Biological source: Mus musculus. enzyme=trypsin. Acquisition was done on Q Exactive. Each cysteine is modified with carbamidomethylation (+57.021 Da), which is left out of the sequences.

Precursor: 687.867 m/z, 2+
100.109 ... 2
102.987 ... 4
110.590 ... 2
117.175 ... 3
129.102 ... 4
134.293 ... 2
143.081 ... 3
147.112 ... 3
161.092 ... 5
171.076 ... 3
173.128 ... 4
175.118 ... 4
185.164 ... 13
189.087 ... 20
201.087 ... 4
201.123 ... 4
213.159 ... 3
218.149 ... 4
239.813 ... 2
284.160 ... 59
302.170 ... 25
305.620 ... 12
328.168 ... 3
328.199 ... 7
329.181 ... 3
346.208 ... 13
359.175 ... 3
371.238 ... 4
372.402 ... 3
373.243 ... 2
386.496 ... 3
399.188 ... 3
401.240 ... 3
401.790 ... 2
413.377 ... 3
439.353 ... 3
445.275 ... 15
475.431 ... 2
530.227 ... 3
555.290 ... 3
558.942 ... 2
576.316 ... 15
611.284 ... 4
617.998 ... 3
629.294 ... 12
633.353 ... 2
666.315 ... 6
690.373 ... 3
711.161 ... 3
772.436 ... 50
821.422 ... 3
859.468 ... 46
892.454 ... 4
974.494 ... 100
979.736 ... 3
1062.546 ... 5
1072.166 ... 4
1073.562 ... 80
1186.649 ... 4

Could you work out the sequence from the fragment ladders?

The uncharged mass of the precursor at m/z 687.867 (2+) is 1373.719 Da.

Here is the y series, read from the C-terminus and starting from water plus a proton (19.018):
y1 147.112: +128.094 = K
y2 218.149: +71.037 = A
y3 346.208: +128.059 = Q
y4 445.275: +99.067 = V
y5 576.316: +131.041 = M
y7 772.436: +196.120 = a gap, perhaps P + V
y8 859.468: +87.032 = S
y9 974.494: +115.026 = D
y10 1073.562: +99.068 = V
y11 1186.649: +113.087 = L/I
Beyond the last y ion, up to the whole peptide (MH+): 188.08 = a gap, perhaps G + M, or S + T

b series, reading in from the N-terminus, initial value a proton (1.007):
b2 189.087: +188.080 = a gap, perhaps G + M, or S + T
b3 302.170: +113.083 = L/I
b4 401.240: +99.070 = V

These singly charged ions give only part of the sequence: [188.080 Da]LVDS[196.120 Da]MVQAK. Leu and Ile weigh the same, so both are written L.

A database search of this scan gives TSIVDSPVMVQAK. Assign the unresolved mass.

- TS: calculated 188.080, observed 188.080
- PV: calculated 196.121, observed 196.120
Peptide mass: 1373.722 Da (calculated).

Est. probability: 99%
Fragment matches:
129.102 → y1-H2O
147.112 → y1
161.092 → a2
171.076 → b2-H2O
185.164 → internal IV-CO
189.087 → b2
201.123 → y2-NH3
213.159 → internal IV
218.149 → y2
284.160 → b3-H2O
302.170 → b3
328.168 → internal PVM
328.199 → y3-H2O
329.181 → y3-NH3
346.208 → y3
359.175 → internal MVQ
373.243 → a4
399.188 → internal VDSP
401.240 → b4
445.275 → y4
576.316 → y5
772.436 → y7
859.468 → y8
974.494 → y9
1073.562 → y10
1186.649 → y11